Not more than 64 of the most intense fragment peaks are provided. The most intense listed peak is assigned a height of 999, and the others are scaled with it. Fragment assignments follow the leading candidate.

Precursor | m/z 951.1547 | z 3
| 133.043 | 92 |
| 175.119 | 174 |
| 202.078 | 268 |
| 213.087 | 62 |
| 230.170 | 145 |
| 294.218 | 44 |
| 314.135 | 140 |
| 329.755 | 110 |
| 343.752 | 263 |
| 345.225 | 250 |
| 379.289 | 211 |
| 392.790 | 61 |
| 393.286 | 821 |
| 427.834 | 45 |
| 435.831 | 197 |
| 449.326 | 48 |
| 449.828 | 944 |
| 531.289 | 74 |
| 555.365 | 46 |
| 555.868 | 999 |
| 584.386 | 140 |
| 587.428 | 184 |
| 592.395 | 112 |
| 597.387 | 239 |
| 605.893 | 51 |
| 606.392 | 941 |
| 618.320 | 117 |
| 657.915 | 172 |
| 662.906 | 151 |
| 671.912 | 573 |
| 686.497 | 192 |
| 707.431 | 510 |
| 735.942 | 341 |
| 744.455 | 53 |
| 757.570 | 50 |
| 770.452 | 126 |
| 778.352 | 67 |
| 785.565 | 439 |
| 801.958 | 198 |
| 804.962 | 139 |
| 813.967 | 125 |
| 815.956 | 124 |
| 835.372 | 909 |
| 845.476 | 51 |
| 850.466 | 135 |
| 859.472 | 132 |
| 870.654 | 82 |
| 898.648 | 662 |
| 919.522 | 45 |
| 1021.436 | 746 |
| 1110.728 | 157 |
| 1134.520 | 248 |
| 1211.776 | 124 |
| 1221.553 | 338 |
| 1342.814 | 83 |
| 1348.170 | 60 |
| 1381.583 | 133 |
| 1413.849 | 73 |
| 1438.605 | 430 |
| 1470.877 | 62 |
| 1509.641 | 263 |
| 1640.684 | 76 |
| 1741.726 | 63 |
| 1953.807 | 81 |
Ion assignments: 175.119 y1, 345.225 y3, 531.289 y5, 618.320 y6, 778.352 y7, 835.372 y8, 1021.436 y10, 1134.520 y11, 1221.553 y12, 1381.583 y13, 1438.605 y14, 1509.641 y15, 1640.684 y16, 1741.726 y17, 1953.807 y19, 587.428 b1, 294.218 b1++, 686.497 b2, 343.752 b2++, 785.565 b3, 393.286 b3++, 898.648 b4, 449.828 b4++, 1110.728 b6, 555.868 b6++, 1211.776 b7, 606.392 b7++, 1342.814 b8, 671.912 b8++, 1413.849 b9, 707.431 b9++, 1470.877 b10, 735.942 b10++, 815.956 b11++, 859.472 b12++, 597.387 b7-H2O++, 662.906 b8-H2O++, 850.466 b12-H2O++, 757.570 a3, 870.654 a4, 213.087 PD internal, 314.135 PDT internal, 133.043 imm C(cam), 230.170 intact tag
Putative peptide: (+229.16)-K(+229.16)VVLPDTMAGC(+57.02)SLADGC(+57.02)SGEGLR
Probability correct: 0.99
Backbone bonds with an ion: 18 of 22; Observed mass: 2850.442 Da; Order taken from the database: P5-D6, A14-D15, G19-E20, G21-L22

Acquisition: The sample derives from Chryseobacterium sp. P567. Sample conditions: strain: WX1; material: cells; time: 24 h; medium: doxycycline degradation medium. Cleavage enzyme: trypsin. Acquisition: HCD on Orbitrap Exploris 480.